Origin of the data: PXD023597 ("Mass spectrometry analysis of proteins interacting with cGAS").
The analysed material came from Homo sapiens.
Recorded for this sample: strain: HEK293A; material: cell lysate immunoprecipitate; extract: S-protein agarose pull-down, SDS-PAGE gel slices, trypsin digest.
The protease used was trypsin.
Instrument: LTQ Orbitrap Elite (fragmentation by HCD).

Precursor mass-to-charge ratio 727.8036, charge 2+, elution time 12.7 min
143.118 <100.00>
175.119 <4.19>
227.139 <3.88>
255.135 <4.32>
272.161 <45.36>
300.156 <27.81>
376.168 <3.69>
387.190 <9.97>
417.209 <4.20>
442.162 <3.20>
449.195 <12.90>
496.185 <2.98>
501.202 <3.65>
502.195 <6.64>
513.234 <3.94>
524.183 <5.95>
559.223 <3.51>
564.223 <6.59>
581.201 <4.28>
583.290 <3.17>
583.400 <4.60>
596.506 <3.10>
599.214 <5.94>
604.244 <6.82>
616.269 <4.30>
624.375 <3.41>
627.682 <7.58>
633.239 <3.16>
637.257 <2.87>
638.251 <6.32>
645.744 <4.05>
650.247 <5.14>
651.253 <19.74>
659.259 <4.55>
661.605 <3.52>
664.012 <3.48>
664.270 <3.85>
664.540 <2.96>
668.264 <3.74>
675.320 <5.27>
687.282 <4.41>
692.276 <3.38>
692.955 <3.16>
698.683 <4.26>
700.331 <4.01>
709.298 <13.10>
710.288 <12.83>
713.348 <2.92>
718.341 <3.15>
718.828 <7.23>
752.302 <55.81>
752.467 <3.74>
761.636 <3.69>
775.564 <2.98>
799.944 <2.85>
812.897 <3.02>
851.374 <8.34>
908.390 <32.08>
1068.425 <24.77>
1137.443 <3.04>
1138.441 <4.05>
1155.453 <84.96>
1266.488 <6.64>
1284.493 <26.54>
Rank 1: (+57.02)-LESC(+57.02)GVTSDNC(+57.02)R
ID confidence: 0.80
Could also be: none
Marked peaks:
143.118 <100.00> a1
175.119 <4.19> y1
227.139 <3.88> ?
255.135 <4.32> ?
272.161 <45.36> a2
300.156 <27.81> b2
376.168 <3.69> ?
387.190 <9.97> b3
417.209 <4.20> ?
442.162 <3.20> ?
449.195 <12.90> y3
496.185 <2.98> ?
501.202 <3.65> ?
502.195 <6.64> ?
513.234 <3.94> ?
524.183 <5.95> ?
559.223 <3.51> ?
564.223 <6.59> y4
581.201 <4.28> ?
583.290 <3.17> ?
583.400 <4.60> ?
596.506 <3.10> ?
599.214 <5.94> ?
604.244 <6.82> b5
616.269 <4.30> ?
624.375 <3.41> ?
627.682 <7.58> ?
633.239 <3.16> y5-H2O
637.257 <2.87> ?
638.251 <6.32> ?
645.744 <4.05> ?
650.247 <5.14> ?
651.253 <19.74> y5
659.259 <4.55> ?
661.605 <3.52> ?
664.012 <3.48> ?
664.270 <3.85> ?
664.540 <2.96> ?
668.264 <3.74> ?
675.320 <5.27> ?
687.282 <4.41> ?
692.276 <3.38> ?
692.955 <3.16> ?
698.683 <4.26> ?
700.331 <4.01> ?
709.298 <13.10> ?
710.288 <12.83> ?
713.348 <2.92> ?
718.341 <3.15> ?
718.828 <7.23> ?
752.302 <55.81> y6
752.467 <3.74> ?
761.636 <3.69> ?
775.564 <2.98> ?
799.944 <2.85> ?
812.897 <3.02> ?
851.374 <8.34> y7
908.390 <32.08> y8
1068.425 <24.77> y9
1137.443 <3.04> y10-H2O
1138.441 <4.05> y10-NH3
1155.453 <84.96> y10
1266.488 <6.64> y11-H2O
1284.493 <26.54> y11